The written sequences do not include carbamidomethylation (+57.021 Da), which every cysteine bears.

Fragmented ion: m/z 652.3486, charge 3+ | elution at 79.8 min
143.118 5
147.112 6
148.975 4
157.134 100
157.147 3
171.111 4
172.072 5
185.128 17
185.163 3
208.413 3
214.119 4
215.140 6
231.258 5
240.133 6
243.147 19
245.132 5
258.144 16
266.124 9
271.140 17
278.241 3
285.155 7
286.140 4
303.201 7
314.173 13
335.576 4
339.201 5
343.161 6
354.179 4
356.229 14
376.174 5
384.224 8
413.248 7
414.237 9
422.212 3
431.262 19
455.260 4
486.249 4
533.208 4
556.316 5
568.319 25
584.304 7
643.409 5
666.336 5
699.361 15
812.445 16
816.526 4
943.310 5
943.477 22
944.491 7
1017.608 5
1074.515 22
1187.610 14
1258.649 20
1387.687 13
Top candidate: AIGGGVLEALMMLMHQGVK, probability 0.99
Mods: none; Theoretical neutral mass: 1954.0202 Da; Error: +1.9 ppm; Share of listed intensity explained: 70%; Backbone bonds with an ion: 13 of 18; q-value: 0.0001; Neutral mass: 1954.024 Da
Fragment ions: a2 (157.134), y5 (568.319), y8 (943.477), y9 (1074.515), y11 (1258.649), y4 (431.262), internal-GGGV (271.140), b2 (185.128), y7 (812.445), y6 (699.361), y10 (1187.610), y12 (1387.687), internal-LEA (314.173), internal-HQ (266.124), y4-NH3 (414.237), internal-QGV (285.155), y3 (303.201), y4-H2O (413.248), y1 (147.112), internal-LM (245.132), internal-IG-CO (143.118), internal-LMM (376.174), internal-GGG (172.072), b6 (455.260), internal-GGV (214.119), internal-IG (171.111), internal-HQGV (422.212)

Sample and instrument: Sample species: Escherichia coli. Cleaved with trypsin. MS/MS on Q Exactive, fragmentation by HCD.